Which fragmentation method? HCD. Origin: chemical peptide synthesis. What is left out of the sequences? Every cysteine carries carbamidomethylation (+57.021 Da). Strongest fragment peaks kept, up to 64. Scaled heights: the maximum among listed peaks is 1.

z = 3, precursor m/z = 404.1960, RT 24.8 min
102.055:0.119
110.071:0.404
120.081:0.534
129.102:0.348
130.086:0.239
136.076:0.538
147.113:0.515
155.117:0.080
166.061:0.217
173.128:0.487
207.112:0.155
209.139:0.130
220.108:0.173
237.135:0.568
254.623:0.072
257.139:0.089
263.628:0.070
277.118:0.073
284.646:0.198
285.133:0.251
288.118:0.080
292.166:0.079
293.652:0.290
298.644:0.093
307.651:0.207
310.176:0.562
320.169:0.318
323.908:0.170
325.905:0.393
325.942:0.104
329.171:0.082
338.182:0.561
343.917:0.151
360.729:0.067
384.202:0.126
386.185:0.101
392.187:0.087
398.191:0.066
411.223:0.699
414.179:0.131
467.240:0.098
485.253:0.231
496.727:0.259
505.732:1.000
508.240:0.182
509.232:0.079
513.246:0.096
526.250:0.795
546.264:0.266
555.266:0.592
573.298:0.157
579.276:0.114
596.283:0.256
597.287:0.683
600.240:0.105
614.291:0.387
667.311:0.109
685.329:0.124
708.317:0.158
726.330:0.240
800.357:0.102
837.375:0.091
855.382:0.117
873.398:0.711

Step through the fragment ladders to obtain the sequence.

Precursor m/z 404.1960, charge 3+, neutral mass 1209.566 Da.

y ladder, read from the C-terminal end, beginning with water plus a proton (19.018):
y1 147.113: +128.095 = K
y2 310.176: +163.063 = Y
y3 411.223: +101.047 = T
y4 526.250: +115.027 = D
y5 597.287: +71.037 = A
y6 726.330: +129.043 = E
y7 873.398: +147.068 = F
From the end of the y ladder to the whole peptide (MH+): 337.18 = residues left unassigned

Take a proton (1.007) as the start and read the b series from the N-terminus:
b? 338.182: +337.175 = residues left unassigned
b? 485.253: +147.071 = F
b? 614.291: +129.038 = E
b? 685.329: +71.038 = A
b? 800.357: +115.028 = D
From the end of the b ladder to the whole peptide (MH+, less water): 392.21 = residues left unassigned

Sequence with mass gaps: <gap 337.175>FEADTYK.

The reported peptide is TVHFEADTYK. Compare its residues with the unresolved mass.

337.175: TVH, 337.175 by calculation
Calculated mass 1209.567 Da; observed 1209.566 Da.

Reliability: secure, 99%
Fragment matches: {"imm. E": 102.055, "imm. H": 110.071, "imm. F": 120.081, "y1-H2O": 129.102, "y1-NH3": 130.086, "imm. Y": 136.076, "y1": 147.113, "a2": 173.128, "int VH-CO": 209.139, "int VH": 237.135, "y4-H2O(2+)": 254.623, "int HF-CO": 257.139, "y4(2+)": 263.628, "int FE": 277.118, "int HF": 285.133, "int ADT": 288.118, "y2-H2O": 292.166, "b5-H2O(2+)": 298.644, "b5(2+)": 307.651, "y2": 310.176, "b3-H2O": 320.169, "b3": 338.182, "int VHF": 384.202, "parent-H2O(3+)": 398.191, "y3": 411.223, "int HFE": 414.179, "b4-H2O": 467.240, "b4": 485.253, "y8-H2O(2+)": 496.727, "y8(2+)": 505.732, "y4-H2O": 508.240, "int VHFE": 513.246, "y4": 526.250, "y9-H2O(2+)": 546.264, "y9(2+)": 555.266, "y5-H2O": 579.276, "b5-H2O": 596.283, "y5": 597.287, "b5": 614.291, "b6": 685.329, "y6-H2O": 708.317, "y6": 726.330, "b7": 800.357, "y7-H2O": 855.382, "y7": 873.398}